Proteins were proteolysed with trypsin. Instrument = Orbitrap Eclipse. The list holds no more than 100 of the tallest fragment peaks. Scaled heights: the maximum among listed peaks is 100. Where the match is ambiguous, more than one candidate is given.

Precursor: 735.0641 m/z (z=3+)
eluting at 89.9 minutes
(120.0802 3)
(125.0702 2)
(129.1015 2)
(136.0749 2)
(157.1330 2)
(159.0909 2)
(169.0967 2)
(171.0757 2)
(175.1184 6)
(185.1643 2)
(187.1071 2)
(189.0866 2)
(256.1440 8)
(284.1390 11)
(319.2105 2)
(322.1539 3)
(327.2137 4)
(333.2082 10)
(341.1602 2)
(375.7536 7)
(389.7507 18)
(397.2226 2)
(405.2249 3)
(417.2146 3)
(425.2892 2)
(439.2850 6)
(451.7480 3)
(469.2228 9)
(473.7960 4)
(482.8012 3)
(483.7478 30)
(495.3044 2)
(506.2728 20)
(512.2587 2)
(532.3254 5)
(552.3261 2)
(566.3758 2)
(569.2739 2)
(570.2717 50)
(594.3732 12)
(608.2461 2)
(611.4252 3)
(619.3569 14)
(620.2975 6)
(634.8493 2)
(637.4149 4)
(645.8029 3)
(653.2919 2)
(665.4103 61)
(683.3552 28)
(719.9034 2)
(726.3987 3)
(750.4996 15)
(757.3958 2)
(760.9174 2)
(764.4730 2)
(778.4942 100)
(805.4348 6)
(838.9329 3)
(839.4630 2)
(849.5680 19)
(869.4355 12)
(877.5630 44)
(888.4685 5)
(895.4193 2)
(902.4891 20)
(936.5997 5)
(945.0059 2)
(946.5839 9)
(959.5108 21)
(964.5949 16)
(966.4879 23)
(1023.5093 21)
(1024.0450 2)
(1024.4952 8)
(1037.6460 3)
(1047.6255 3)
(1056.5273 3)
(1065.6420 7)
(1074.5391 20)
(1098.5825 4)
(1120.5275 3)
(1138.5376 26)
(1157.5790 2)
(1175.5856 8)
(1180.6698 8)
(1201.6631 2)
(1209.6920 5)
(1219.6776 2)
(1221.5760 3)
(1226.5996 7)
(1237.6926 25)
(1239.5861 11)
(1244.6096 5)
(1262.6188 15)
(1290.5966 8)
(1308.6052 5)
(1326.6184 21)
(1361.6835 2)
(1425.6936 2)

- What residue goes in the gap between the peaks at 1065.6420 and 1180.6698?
  Between the peaks lies a gap of 115.0278, matching asparagine (N) with deamidation, for which the residue mass is 115.0269.

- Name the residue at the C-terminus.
  R (arginine).

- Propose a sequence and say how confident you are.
  1) LGRPAVALVSTN(deam)GPWITFM(ox)R (prob. 0.99)

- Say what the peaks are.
  Imm-F (120.0802), Imm-W (159.0909), internal PA (169.0967), internal ST-H2O (171.0757), y1 (175.1184), internal VS (187.1071), internal ST (189.0866), internal PW-CO (256.1440), internal PW (284.1390), y2 (322.1539), b3 (327.2137), b7^2+ (333.2082), internal GPW (341.1602), b8^2+ (389.7507), internal PWI (397.2226), y3-CH4SO (405.2249), b9^2+ (439.2850), y7-CH4SO^2+ (451.7480), y3 (469.2228), b10-H2O^2+ (473.7960), b10^2+ (482.8012), y7^2+ (483.7478), b5 (495.3044), y4-CH4SO (506.2728), y8^2+ (512.2587), a6 (566.3758), y4 (570.2717), b6 (594.3732), y5-CH4SO (619.3569), y10^2+ (620.2975), a7 (637.4149), b7 (665.4103), y5 (683.3552), a8 (750.4996), b15^2+ (760.9174), b8 (778.4942), y6-CH4SO (805.4348), a9 (849.5680), y6 (869.4355), b9 (877.5630), y7-CH4SO (902.4891), a10 (936.5997), b10-H2O (946.5839), y8-CH4SO (959.5108), b10 (964.5949), y7 (966.4879), y8 (1023.5093), a11 (1037.6460), b11-H2O (1047.6255), b11 (1065.6420), y9-CH4SO (1074.5391), y9-H2O (1120.5275), y9 (1138.5376), y10-CH4SO (1175.5856), b12 (1180.6698), a13 (1209.6920), b13-H2O (1219.6776), y10-H2O (1221.5760), b13 (1237.6926), y10 (1239.5861), y11-CH4SO (1262.6188), y11-H2O (1308.6052), y11 (1326.6184), y12-CH4SO (1361.6835), y12 (1425.6936)

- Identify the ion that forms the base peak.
  At m/z 778.4942 the ion is b8, which denotes the first 8 residues (LGRPAVAL), charge 1+.

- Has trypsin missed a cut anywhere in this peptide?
  No missed sites.